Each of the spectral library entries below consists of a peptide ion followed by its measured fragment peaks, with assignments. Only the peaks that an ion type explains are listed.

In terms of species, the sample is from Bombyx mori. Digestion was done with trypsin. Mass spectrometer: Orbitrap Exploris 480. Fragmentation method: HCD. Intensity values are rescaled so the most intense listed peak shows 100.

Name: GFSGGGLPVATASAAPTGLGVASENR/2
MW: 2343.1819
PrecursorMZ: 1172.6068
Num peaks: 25
169.135 8 internal-PV-CO
197.130 8 internal-PV
268.167 11 internal-GLP
289.164 9 y2
369.215 7 internal-PVAT
440.253 6 internal-PVATA
445.185 7 b6-H2O
463.196 8 b6
505.237 9 y4
548.286 26 a7
558.271 28 b7-H2O
576.280 26 b7
732.369 17 y7
744.409 5 a9
772.405 7 b9
843.445 5 b10
902.472 8 y9
1100.577 95 y11
1242.652 20 y13
1329.686 37 y14
1400.724 28 y15
1501.770 34 y16
1572.809 39 y17
1671.874 5 y18
1768.939 100 b21
Match confidence: 0.99

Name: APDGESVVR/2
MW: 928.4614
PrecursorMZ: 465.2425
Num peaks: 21
102.055 3 imm. E
112.088 4 imm. R-NH3
141.103 32 a2
158.094 3 y1-NH3
169.098 12 b2
175.120 25 y1
185.093 12 internal-PD-CO
213.089 23 internal-PD
270.110 4 internal-PDG
274.189 4 y2
284.126 4 b3
373.257 4 y3
399.152 4 internal-PDGE
420.717 6 y8-H2O²⁺
429.722 50 y8²⁺
460.291 24 y4
589.336 7 y5
646.356 55 y6
743.375 5 y7-H2O
761.384 100 y7
858.436 11 y8
Match confidence: 0.99

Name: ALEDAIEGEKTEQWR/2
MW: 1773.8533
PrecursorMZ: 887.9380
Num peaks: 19
157.135 47 a2
175.120 24 y1
185.130 38 b2
316.116 16 internal-EDA
429.199 25 b4
472.242 19 a5
489.261 12 y3
500.239 39 b5
673.844 16 y11²⁺
719.353 23 y5
731.356 12 y12²⁺
795.879 15 y13²⁺
847.449 24 y6
1033.513 77 y8
1162.557 100 y9
1275.640 37 y10
1346.681 15 y11
1461.710 17 y12
1590.754 12 y13
Match confidence: 0.99